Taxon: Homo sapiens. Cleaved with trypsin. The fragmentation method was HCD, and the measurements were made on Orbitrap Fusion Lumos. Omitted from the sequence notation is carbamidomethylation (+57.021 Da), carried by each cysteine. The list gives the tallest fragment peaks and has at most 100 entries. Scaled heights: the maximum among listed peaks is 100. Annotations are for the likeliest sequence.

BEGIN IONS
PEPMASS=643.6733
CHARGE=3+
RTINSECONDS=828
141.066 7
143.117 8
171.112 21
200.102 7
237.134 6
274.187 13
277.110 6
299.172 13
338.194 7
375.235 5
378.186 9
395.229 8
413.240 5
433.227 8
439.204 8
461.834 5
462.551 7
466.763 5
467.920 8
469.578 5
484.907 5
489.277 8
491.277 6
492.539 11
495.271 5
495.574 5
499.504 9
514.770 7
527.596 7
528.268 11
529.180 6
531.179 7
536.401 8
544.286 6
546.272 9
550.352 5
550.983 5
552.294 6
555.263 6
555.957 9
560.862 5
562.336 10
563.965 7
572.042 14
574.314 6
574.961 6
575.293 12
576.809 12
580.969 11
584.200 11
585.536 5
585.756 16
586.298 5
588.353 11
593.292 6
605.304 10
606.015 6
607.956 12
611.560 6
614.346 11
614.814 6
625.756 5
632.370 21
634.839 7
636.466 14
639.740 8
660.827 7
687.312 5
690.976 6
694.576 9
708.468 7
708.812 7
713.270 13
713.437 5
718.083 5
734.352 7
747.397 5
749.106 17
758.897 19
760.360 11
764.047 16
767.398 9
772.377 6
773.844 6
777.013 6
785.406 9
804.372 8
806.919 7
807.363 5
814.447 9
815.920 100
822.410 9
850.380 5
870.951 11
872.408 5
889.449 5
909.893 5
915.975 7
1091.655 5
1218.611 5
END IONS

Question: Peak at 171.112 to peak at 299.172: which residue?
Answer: Subtraction gives 128.060, which matches the residue mass of glutamine (Q) (128.059).

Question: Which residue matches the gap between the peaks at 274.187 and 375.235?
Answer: Measured gap 101.048 versus residue mass 101.048: a match to threonine (T).

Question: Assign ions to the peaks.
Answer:
y2: 274.187
y3: 375.235
y6: 632.370
y7: 747.397
y8++: 495.271
y9++: 552.294
y10: 1218.611
y13++: 767.398
y14++: 815.920
y14+++: 544.286
b2: 171.112
b3: 299.172
y14-H2O++: 806.919
y15-H2O++: 870.951
a2: 143.117
internal-PTIT: 413.240
internal-PTITD: 528.268

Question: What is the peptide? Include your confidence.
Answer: VAQPTITDNK[+114.0429]DGTVTVR
P(correct): 99%